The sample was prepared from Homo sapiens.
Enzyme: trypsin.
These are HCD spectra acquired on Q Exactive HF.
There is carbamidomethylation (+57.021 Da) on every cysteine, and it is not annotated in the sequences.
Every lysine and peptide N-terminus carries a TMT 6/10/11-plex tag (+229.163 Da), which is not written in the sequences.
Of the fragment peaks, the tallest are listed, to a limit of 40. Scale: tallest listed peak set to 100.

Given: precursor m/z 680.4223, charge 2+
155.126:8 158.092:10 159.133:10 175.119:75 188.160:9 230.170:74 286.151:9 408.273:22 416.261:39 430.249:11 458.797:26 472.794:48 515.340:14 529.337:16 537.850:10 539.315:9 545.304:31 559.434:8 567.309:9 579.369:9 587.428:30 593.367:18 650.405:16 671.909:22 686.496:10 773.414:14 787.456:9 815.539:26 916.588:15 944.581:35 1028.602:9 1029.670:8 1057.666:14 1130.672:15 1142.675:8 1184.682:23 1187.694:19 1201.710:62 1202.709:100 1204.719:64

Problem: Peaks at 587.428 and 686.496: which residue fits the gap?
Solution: The interval measures 99.068 and matches valine (V), residue mass 99.068.

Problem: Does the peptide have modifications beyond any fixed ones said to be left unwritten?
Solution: The answer is no.

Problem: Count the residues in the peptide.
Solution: Residues: 7.

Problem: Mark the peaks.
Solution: y1 +R 175.119; y3 +LQ 416.261; y4 +E 545.304; y6 +VE 773.414; b1 +K 587.428; b2 +V 686.496; b3 +E 815.539; b4 +E 944.581; b4++ 472.794; b5 +L 1057.666; b5++ 529.337; b6++ +Q 593.367; y1-NH3 158.092; y2-NH3 286.151; a1 559.434; a4 916.588; a5 1029.670; p-NH3++ 671.909; tag ion 230.170

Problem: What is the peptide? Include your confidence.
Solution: KVEELQR
Match confidence: high

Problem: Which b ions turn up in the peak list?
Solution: b1, b2, b3, b4, b5 and b6.